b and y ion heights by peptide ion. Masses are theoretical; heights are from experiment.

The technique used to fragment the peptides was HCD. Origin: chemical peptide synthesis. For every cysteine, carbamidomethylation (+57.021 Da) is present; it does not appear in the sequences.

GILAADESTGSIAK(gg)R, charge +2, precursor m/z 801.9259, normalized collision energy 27
171.11 | 260 [b2]; 175.12 | 160 [y1]; 284.20 | 679 [b3];
355.23 | 400 [b4]; 417.26 | 90 [y2]; 426.27 | 130 [b5];
488.29 | 280 [y3]; 541.30 | 80 [b6]; 601.38 | 100 [y4];
624.81 | 160 [y11++]; 660.33 | 300 [y12++]; 688.41 | 170 [y5];
716.87 | 320 [y13++]; 745.43 | 559 [y6]; 846.48 | 539 [y7];
933.51 | 769 [y8]; 1062.55 | 529 [y9]; 1177.58 | 909 [y10];
1248.62 | 999 [y11]; 1319.66 | 619 [y12]

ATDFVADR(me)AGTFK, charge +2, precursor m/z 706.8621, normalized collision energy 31
147.11 | 240 [y1]; 173.09 | 140 [b2]; 288.12 | 460 [b3];
294.18 | 240 [y2]; 395.23 | 50 [y3]; 435.19 | 250 [b4];
440.24 | 40 [y8++]; 452.25 | 50 [y4]; 489.77 | 90 [y9++];
523.29 | 80 [y5]; 534.26 | 120 [b5]; 560.28 | 20 [b11++];
563.31 | 519 [y10++]; 620.82 | 430 [y11++]; 671.34 | 270 [y12++];
693.40 | 270 [y6]; 720.32 | 20 [b7]; 808.43 | 230 [y7];
879.47 | 999 [y8]; 890.44 | 60 [b8]; 961.47 | 70 [b9];
978.54 | 500 [y9]; 1018.50 | 80 [b10]; 1119.54 | 220 [b11];
1125.61 | 200 [y10]; 1240.63 | 230 [y11]; 1266.61 | 150 [b12]

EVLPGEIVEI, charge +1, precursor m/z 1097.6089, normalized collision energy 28
229.12 | 60 [b2]; 342.20 | 60 [b3]; 439.26 | 10 [b4];
496.28 | 470 [b5]; 625.32 | 589 [b6]; 738.40 | 400 [b7];
756.41 | 999 [y7]; 837.47 | 180 [b8]; 869.50 | 210 [y8];
966.51 | 90 [b9]

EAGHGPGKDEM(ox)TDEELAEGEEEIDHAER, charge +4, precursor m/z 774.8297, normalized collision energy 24
395.17 | 666 [b4]; 592.76 | 666 [y10++]; 627.28 | 666 [y5];
657.28 | 333 [y11++]; 671.27 | 333 [b13++]; 692.80 | 666 [y12++];
740.37 | 333 [y6]; 749.34 | 666 [y13++]; 800.32 | 666 [b15++];
856.86 | 333 [b16++]; 892.38 | 333 [b17++]; 901.38 | 999 [y24+++];
986.42 | 333 [y17++]

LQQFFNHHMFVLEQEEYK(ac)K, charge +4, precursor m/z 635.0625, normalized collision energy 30
147.11 | 160 [y1]; 242.15 | 180 [b2]; 317.22 | 290 [y2];
370.21 | 70 [b3]; 433.72 | 10 [y6++]; 444.21 | 30 [b10+++];
477.23 | 20 [b11+++]; 480.28 | 390 [y3]; 526.76 | 80 [b8++];
554.78 | 40 [y8++]; 592.28 | 270 [b9++]; 609.32 | 410 [y4];
665.81 | 779 [b10++]; 715.35 | 999 [b11++]; 738.37 | 410 [y5];
771.89 | 350 [b12++]; 836.41 | 360 [b13++]; 866.43 | 120 [y6];
900.44 | 80 [b14++]; 964.96 | 50 [b15++]; 995.47 | 70 [y7];
1052.51 | 40 [b8]; 1183.55 | 10 [b9]; 1330.61 | 30 [b10]

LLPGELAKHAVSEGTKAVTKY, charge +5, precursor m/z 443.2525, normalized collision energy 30
182.08 | 999 [y1]; 227.18 | 709 [b2]; 291.17 | 20 [y5++];
310.18 | 350 [y2]; 355.22 | 140 [y6++]; 405.74 | 30 [y7++];
411.22 | 320 [y3]; 434.25 | 240 [y8++]; 464.25 | 509 [y13+++];
498.77 | 50 [y9++]; 501.94 | 10 [b15+++]; 506.95 | 30 [y14+++];
510.29 | 190 [y4]; 530.63 | 70 [y15+++]; 542.29 | 280 [y10++];
544.64 | 20 [b16+++]; 568.32 | 120 [y16+++]; 581.33 | 360 [y5];
591.82 | 160 [y11++]; 611.34 | 100 [y17+++]; 627.34 | 250 [y12++];
630.34 | 699 [y18+++]; 662.69 | 80 [y19+++]; 695.87 | 210 [y13++];
709.42 | 80 [y6]; 759.92 | 30 [y14++]; 795.44 | 40 [y15++];
851.98 | 20 [y16++]; 867.49 | 70 [y8]; 996.54 | 30 [y9];
1083.57 | 90 [y10]; 1182.64 | 20 [y11]

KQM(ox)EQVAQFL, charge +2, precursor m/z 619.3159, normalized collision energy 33
132.10 | 250 [y1]; 257.16 | 30 [b2]; 279.17 | 999 [y2];
331.15 | 250 [b5++]; 380.69 | 230 [b6++]; 404.20 | 80 [b3];
416.21 | 160 [b7++]; 480.23 | 40 [b8++]; 533.24 | 130 [b4];
553.77 | 80 [b9++]; 661.30 | 569 [b5]; 760.37 | 819 [b6];
831.40 | 659 [b7]; 959.46 | 749 [b8]; 1106.53 | 30 [b9]

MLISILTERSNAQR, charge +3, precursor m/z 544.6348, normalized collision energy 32
175.12 | 120 [y1]; 245.13 | 320 [b2]; 303.18 | 40 [y2];
358.22 | 30 [b3]; 366.20 | 40 [y6++]; 374.21 | 30 [y3];
430.72 | 20 [y7++]; 481.24 | 70 [y8++]; 488.26 | 70 [y4];
537.79 | 170 [y9++]; 575.29 | 20 [y5]; 594.33 | 140 [y10++];
637.84 | 739 [y11++]; 694.39 | 999 [y12++]; 750.93 | 220 [y13++]